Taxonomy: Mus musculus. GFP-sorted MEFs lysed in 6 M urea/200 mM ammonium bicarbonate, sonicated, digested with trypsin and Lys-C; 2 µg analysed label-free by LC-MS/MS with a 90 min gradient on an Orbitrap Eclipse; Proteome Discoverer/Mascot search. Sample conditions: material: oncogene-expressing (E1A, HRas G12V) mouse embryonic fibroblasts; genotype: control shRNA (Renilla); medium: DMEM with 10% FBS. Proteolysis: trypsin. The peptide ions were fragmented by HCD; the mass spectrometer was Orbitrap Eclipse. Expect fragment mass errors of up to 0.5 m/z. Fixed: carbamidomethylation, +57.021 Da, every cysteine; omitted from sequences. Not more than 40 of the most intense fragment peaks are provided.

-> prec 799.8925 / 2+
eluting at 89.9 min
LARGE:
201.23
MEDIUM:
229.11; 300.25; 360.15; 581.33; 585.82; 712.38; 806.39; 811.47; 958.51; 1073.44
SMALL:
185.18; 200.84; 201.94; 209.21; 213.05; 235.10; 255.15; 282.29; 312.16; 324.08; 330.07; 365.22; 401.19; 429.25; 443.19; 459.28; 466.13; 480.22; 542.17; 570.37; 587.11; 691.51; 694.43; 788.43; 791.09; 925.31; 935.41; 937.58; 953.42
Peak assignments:
365.22,y3
480.22,y4
581.33,y5
712.38,y6
811.47,y7
958.51,y8
1073.44,y9
585.82,y10^2
201.23,b2
300.25,b3
429.25,b4
788.43,b7
694.43,y6-18
282.29,b3-18
401.19,a4
791.09,p-18^2
Likeliest peptide: SLVEPDFVMTDFAK (near certain, 99%)
Elemental formula: C73H111N15O23S | Error: +0.4 ppm | Share of listed intensity explained: 66% | Bonds covered: 10 of 13 | Observed mass: 1597.770 Da | Peptide ends: one end was not made by the enzyme